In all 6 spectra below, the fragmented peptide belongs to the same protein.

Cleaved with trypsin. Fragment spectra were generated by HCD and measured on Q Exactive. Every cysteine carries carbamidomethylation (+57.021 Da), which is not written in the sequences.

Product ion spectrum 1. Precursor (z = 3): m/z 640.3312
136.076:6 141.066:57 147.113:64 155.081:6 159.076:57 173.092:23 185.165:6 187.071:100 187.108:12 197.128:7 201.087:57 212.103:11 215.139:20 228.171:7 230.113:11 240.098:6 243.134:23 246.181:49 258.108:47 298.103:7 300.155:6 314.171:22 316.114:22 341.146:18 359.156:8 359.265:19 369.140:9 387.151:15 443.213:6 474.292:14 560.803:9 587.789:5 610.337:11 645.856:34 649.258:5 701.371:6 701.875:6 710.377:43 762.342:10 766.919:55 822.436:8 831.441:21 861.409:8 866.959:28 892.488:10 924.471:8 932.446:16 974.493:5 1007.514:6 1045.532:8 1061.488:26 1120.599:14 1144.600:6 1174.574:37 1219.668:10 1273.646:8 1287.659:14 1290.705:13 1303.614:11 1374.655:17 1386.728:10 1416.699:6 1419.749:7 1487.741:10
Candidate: ADAELQ[+0.9840]AVIDRFDDIVK, 99%
Peak assignments:
136.076 6 unassigned
141.066 57 unassigned
147.113 64 y1
155.081 6 unassigned
159.076 57 a2
173.092 23 internal AE-CO
185.165 6 unassigned
187.071 100 b2
187.108 12 unassigned
197.128 7 unassigned
201.087 57 internal AE
212.103 11 unassigned
215.139 20 internal EL-CO
228.171 7 y2-H2O
230.113 11 a3
240.098 6 b3-H2O
243.134 23 internal EL
246.181 49 y2
258.108 47 b3
298.103 7 internal DAE-H2O
300.155 6 internal Q[+0.9840]AV
314.171 22 internal AEL
316.114 22 internal DAE
341.146 18 unassigned
359.156 8 a4
359.265 19 y3
369.140 9 b4-H2O
387.151 15 b4
443.213 6 internal AELQ[+0.9840]
474.292 14 y4
560.803 9 y9 2+
587.789 5 unassigned
610.337 11 y10 2+
645.856 34 y11 2+
649.258 5 unassigned
701.371 6 y12-H2O 2+
701.875 6 y12-H2O 2+ iso1
710.377 43 y12 2+
762.342 10 unassigned
766.919 55 y13 2+
822.436 8 y14-H2O 2+
831.441 21 y14 2+
861.409 8 unassigned
866.959 28 y15 2+
892.488 10 y7
924.471 8 y16 2+
932.446 16 unassigned
974.493 5 unassigned
1007.514 6 y8
1045.532 8 unassigned
1061.488 26 unassigned
1120.599 14 y9
1144.600 6 unassigned
1174.574 37 unassigned
1219.668 10 y10
1273.646 8 unassigned
1287.659 14 unassigned
1290.705 13 y11
1303.614 11 unassigned
1374.655 17 unassigned
1386.728 10 unassigned
1416.699 6 unassigned
1419.749 7 y12
1487.741 10 unassigned

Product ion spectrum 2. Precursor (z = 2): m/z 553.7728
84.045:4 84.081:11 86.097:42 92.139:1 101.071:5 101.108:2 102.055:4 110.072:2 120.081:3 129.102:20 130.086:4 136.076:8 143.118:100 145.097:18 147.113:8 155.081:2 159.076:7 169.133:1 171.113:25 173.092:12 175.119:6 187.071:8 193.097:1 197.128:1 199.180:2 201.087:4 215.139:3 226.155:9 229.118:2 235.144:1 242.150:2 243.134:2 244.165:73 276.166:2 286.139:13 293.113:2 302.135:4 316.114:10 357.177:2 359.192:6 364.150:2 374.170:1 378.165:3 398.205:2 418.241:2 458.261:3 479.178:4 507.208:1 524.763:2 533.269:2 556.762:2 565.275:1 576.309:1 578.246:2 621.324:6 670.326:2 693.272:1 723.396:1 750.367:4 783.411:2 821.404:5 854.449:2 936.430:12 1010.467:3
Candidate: GIDAEYVN[+0.9840]PK, 99%
Peak assignments:
84.045 4 immonium E-H2O
84.081 11 immonium K-NH3
86.097 42 immonium L/I
92.139 1 unassigned
101.071 5 unassigned
101.108 2 immonium K
102.055 4 immonium E
110.072 2 unassigned
120.081 3 unassigned
129.102 20 y1-H2O
130.086 4 y1-NH3
136.076 8 immonium Y
143.118 100 a2
145.097 18 unassigned
147.113 8 y1
155.081 2 unassigned
159.076 7 internal DA-CO
169.133 1 unassigned
171.113 25 b2
173.092 12 internal AE-CO
175.119 6 unassigned
187.071 8 internal DA
193.097 1 unassigned
197.128 1 unassigned
199.180 2 unassigned
201.087 4 internal AE
215.139 3 unassigned
226.155 9 y2-H2O
229.118 2 internal ID
235.144 1 unassigned
242.150 2 unassigned
243.134 2 unassigned
244.165 73 y2
276.166 2 unassigned
286.139 13 b3
293.113 2 internal EY
302.135 4 unassigned
316.114 10 internal DAE
357.177 2 b4
359.192 6 y3
364.150 2 internal AEY
374.170 1 unassigned
378.165 3 internal YVN[+0.9840]
398.205 2 unassigned
418.241 2 unassigned
458.261 3 y4
479.178 4 internal DAEY
507.208 1 internal EYVN[+0.9840]
524.763 2 unassigned
533.269 2 unassigned
556.762 2 unassigned
565.275 1 unassigned
576.309 1 unassigned
578.246 2 unassigned
621.324 6 y5
670.326 2 unassigned
693.272 1 unassigned
723.396 1 unassigned
750.367 4 y6
783.411 2 unassigned
821.404 5 y7
854.449 2 unassigned
936.430 12 y8
1010.467 3 unassigned

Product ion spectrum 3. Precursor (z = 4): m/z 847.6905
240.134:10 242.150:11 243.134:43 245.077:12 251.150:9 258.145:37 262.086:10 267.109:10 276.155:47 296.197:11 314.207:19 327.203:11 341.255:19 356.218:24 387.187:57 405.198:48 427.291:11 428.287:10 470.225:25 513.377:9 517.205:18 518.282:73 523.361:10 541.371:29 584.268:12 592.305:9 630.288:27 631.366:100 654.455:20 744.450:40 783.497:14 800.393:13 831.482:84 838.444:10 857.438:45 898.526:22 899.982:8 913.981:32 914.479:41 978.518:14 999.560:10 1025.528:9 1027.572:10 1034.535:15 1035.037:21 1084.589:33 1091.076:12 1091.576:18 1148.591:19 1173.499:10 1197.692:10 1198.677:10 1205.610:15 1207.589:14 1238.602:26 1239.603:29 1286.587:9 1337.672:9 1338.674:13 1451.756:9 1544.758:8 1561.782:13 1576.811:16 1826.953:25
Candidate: KVLSILEDEGLSYEHIPSGIDNM[+15.9949]SIIIEQ[+0.9840]K, 99%
Peak assignments:
240.134 10 unassigned
242.150 11 unassigned
243.134 43 internal LE
245.077 12 internal ED
251.150 9 internal HI
258.145 37 y2-H2O
262.086 10 internal NM[+15.9949]
267.109 10 internal EH
276.155 47 y2
296.197 11 internal LSI-H2O
314.207 19 internal LSI
327.203 11 unassigned
341.255 19 b3
356.218 24 internal ILE
387.187 57 y3-H2O
405.198 48 y3
427.291 11 internal LSIL
428.287 10 b4
470.225 25 internal PSGID
513.377 9 a5
517.205 18 internal SYEH
518.282 73 y4
523.361 10 b5-H2O
541.371 29 b5
584.268 12 internal PSGIDN
592.305 9 unassigned
630.288 27 unassigned
631.366 100 y5
654.455 20 b6
744.450 40 y6
783.497 14 b7
800.393 13 unassigned
831.482 84 y7
838.444 10 unassigned
857.438 45 b15 2+
898.526 22 b8
899.982 8 unassigned
913.981 32 b16 2+
914.479 41 b16 2+ iso1
978.518 14 y8
999.560 10 unassigned
1025.528 9 b19-H2O 2+
1027.572 10 b9
1034.535 15 b19 2+
1035.037 21 b19 2+ iso1
1084.589 33 b10
1091.076 12 b20 2+
1091.576 18 b20 2+ iso1
1148.591 19 b21 2+
1173.499 10 unassigned
1197.692 10 unassigned
1198.677 10 unassigned
1205.610 15 b22 2+
1207.589 14 y10
1238.602 26 unassigned
1239.603 29 unassigned
1286.587 9 unassigned
1337.672 9 unassigned
1338.674 13 unassigned
1451.756 9 unassigned
1544.758 8 y14-NH3
1561.782 13 y14
1576.811 16 b14
1826.953 25 b16

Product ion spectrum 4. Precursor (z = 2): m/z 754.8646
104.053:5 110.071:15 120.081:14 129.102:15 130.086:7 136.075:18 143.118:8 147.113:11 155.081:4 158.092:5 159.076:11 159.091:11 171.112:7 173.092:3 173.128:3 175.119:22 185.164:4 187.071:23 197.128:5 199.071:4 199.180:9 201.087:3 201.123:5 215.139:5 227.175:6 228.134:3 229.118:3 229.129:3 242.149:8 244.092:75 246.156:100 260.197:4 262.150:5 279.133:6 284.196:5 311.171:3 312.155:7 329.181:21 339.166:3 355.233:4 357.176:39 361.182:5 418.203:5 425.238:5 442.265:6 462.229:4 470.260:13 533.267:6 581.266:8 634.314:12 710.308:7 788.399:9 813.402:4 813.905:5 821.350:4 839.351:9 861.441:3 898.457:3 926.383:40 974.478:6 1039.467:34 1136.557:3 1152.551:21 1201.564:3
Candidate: DAGLLLSEEYGN[+0.9840]AR, 99%
Peak assignments:
104.053 5 unassigned
110.071 15 unassigned
120.081 14 unassigned
129.102 15 unassigned
130.086 7 unassigned
136.075 18 immonium Y
143.118 8 internal GL-CO
147.113 11 unassigned
155.081 4 unassigned
158.092 5 y1-NH3
159.076 11 a2
159.091 11 unassigned
171.112 7 internal GL
173.092 3 unassigned
173.128 3 internal LS-CO
175.119 22 y1
185.164 4 unassigned
187.071 23 b2
197.128 5 unassigned
199.071 4 unassigned
199.180 9 internal LL-CO
201.087 3 unassigned
201.123 5 internal LS
215.139 5 unassigned
227.175 6 internal LL
228.134 3 unassigned
229.118 3 unassigned
229.129 3 y2-NH3
242.149 8 internal AGL
244.092 75 b3
246.156 100 y2
260.197 4 unassigned
262.150 5 unassigned
279.133 6 unassigned
284.196 5 internal GLL
311.171 3 unassigned
312.155 7 unassigned
329.181 21 a4
339.166 3 b4-H2O
355.233 4 internal AGLL
357.176 39 b4
361.182 5 y3
418.203 5 y4
425.238 5 unassigned
442.265 6 a5
462.229 4 unassigned
470.260 13 b5
533.267 6 unassigned
581.266 8 y5
634.314 12 unassigned
710.308 7 y6
788.399 9 unassigned
813.402 4 unassigned
813.905 5 unassigned
821.350 4 unassigned
839.351 9 y7
861.441 3 unassigned
898.457 3 unassigned
926.383 40 y8
974.478 6 unassigned
1039.467 34 y9
1136.557 3 unassigned
1152.551 21 y10
1201.564 3 unassigned

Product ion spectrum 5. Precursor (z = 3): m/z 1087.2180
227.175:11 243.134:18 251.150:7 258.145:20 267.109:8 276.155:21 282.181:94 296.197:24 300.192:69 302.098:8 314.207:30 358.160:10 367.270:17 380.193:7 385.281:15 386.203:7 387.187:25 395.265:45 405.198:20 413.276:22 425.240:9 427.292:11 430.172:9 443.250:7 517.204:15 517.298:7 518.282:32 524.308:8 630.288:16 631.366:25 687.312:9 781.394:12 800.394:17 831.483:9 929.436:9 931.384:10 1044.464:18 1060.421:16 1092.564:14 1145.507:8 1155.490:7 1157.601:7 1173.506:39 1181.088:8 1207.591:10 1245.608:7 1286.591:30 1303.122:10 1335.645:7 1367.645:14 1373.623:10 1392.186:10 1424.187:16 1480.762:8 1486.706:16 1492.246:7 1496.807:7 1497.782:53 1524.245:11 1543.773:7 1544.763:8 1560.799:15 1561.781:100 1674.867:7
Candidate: VLSILEDEGLSYEHIPSGIDNM[+15.9949]SIIIEQ[+0.9840]K, 99%
Peak assignments:
227.175 11 internal IL
243.134 18 internal LE
251.150 7 internal HI
258.145 20 y2-H2O
267.109 8 internal EH
276.155 21 y2
282.181 94 b3-H2O
296.197 24 internal LSI-H2O
300.192 69 b3
302.098 8 internal DEG
314.207 30 internal LSI
358.160 10 internal LED
367.270 17 unassigned
380.193 7 internal EHI
385.281 15 a4
386.203 7 unassigned
387.187 25 y3-H2O
395.265 45 b4-H2O
405.198 20 y3
413.276 22 b4
425.240 9 unassigned
427.292 11 internal LSIL
430.172 9 internal YEH
443.250 7 internal SILE
517.204 15 internal SYEH
517.298 7 unassigned
518.282 32 y4
524.308 8 unassigned
630.288 16 unassigned
631.366 25 y5
687.312 9 unassigned
781.394 12 y14 2+
800.394 17 unassigned
831.483 9 y7
929.436 9 unassigned
931.384 10 unassigned
1044.464 18 unassigned
1060.421 16 unassigned
1092.564 14 y9
1145.507 8 unassigned
1155.490 7 unassigned
1157.601 7 unassigned
1173.506 39 unassigned
1181.088 8 y21 2+
1207.591 10 y10
1245.608 7 y22 2+
1286.591 30 unassigned
1303.122 10 y23 2+
1335.645 7 y24-CH4SO 2+
1367.645 14 y24 2+
1373.623 10 unassigned
1392.186 10 y25-CH4SO 2+
1424.187 16 y25 2+
1480.762 8 unassigned
1486.706 16 unassigned
1492.246 7 y27-CH4SO 2+
1496.807 7 unassigned
1497.782 53 y14-CH4SO
1524.245 11 y27 2+
1543.773 7 y14-H2O
1544.763 8 y14-NH3
1560.799 15 unassigned
1561.781 100 y14
1674.867 7 y15

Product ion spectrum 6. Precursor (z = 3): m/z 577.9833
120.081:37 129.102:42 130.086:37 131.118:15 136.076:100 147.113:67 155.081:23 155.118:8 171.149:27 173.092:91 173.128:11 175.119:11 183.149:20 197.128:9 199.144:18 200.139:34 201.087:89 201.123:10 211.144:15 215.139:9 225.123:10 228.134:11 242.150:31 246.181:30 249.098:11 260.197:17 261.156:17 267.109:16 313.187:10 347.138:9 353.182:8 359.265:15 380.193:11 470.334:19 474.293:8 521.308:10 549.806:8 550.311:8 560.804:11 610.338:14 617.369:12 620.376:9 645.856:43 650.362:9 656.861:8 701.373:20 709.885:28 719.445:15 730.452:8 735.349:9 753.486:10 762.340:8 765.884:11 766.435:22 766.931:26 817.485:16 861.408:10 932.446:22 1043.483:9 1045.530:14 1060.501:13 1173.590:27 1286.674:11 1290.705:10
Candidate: AELQAVIDRFDDIVK, 99%
Peak assignments:
120.081 37 immonium F
129.102 42 y1-H2O
130.086 37 y1-NH3
131.118 15 unassigned
136.076 100 unassigned
147.113 67 y1
155.081 23 unassigned
155.118 8 unassigned
171.149 27 unassigned
173.092 91 a2
173.128 11 unassigned
175.119 11 unassigned
183.149 20 unassigned
197.128 9 unassigned
199.144 18 unassigned
200.139 34 unassigned
201.087 89 b2
201.123 10 unassigned
211.144 15 unassigned
215.139 9 unassigned
225.123 10 unassigned
228.134 11 unassigned
242.150 31 unassigned
246.181 30 y2
249.098 11 unassigned
260.197 17 unassigned
261.156 17 unassigned
267.109 16 unassigned
313.187 10 internal LQA
347.138 9 unassigned
353.182 8 unassigned
359.265 15 y3
380.193 11 unassigned
470.334 19 unassigned
474.293 8 y4
521.308 10 unassigned
549.806 8 unassigned
550.311 8 unassigned
560.804 11 y9 2+
610.338 14 y10 2+
617.369 12 unassigned
620.376 9 unassigned
645.856 43 y11 2+
650.362 9 unassigned
656.861 8 unassigned
701.373 20 y12-NH3 2+
709.885 28 y12 2+
719.445 15 unassigned
730.452 8 unassigned
735.349 9 unassigned
753.486 10 unassigned
762.340 8 unassigned
765.884 11 unassigned
766.435 22 y13 2+
766.931 26 y13 2+ iso1
817.485 16 unassigned
861.408 10 unassigned
932.446 22 unassigned
1043.483 9 unassigned
1045.530 14 unassigned
1060.501 13 unassigned
1173.590 27 unassigned
1286.674 11 unassigned
1290.705 10 y11

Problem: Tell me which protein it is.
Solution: Aspartokinase (Cthe_1375, A3DF78, Acetivibrio thermocellus).

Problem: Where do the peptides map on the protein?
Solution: ADAELQAVIDRFDDIVK (65-81), AELQAVIDRFDDIVK (67-81), GIDAEYVNPK (135-144), DAGLLLSEEYGNAR (145-158), KVLSILEDEGLSYEHIPSGIDNMSIIIEQK (326-355), VLSILEDEGLSYEHIPSGIDNMSIIIEQK (327-355).

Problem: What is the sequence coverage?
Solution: The coverage comes to 71 of 449 residues, or 16%.